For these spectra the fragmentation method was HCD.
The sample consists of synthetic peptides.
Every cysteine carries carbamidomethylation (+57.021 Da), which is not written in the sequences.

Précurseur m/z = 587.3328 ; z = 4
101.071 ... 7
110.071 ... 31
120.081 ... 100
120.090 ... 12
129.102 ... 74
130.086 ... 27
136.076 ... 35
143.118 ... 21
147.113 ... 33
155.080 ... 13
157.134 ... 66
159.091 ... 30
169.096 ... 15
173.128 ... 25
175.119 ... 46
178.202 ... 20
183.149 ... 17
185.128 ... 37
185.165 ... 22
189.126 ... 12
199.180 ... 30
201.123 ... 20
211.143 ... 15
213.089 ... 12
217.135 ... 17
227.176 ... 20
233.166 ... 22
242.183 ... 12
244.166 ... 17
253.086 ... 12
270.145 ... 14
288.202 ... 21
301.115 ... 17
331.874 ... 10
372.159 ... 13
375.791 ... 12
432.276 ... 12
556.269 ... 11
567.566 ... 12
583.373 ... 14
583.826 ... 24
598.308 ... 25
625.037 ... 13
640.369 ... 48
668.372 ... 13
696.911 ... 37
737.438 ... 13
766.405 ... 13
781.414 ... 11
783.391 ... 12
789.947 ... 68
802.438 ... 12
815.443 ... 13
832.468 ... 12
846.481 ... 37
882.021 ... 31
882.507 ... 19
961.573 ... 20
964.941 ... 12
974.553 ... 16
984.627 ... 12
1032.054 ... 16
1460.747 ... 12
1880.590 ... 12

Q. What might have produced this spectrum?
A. ALVDGQALWLLILARDHGATGR, 0.99

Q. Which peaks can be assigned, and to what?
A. {"101.071": "Imm-Q", "110.071": "Imm-H", "157.134": "a_2", "159.091": "Imm-W", "175.119": "y_1", "185.128": "b_2", "301.115": "int(DGQ)", "583.826": "y_11²⁺", "598.308": "y_6", "640.369": "y_12²⁺", "696.911": "y_13²⁺", "789.947": "y_14²⁺", "846.481": "y_15²⁺", "882.021": "y_16²⁺", "974.553": "y_18²⁺", "1032.054": "y_19²⁺"}

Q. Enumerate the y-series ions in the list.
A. y1, y6, y11, y12, y13, y14, y15, y16, y18 and y19.

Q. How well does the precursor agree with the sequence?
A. Calculation gives m/z 587.3315, hence an error of +2.3 ppm.

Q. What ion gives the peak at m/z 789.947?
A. Ion y_14²⁺ is the peak at m/z 789.947: the last 14 residues (WLLILARDHGATGR), charge 2+.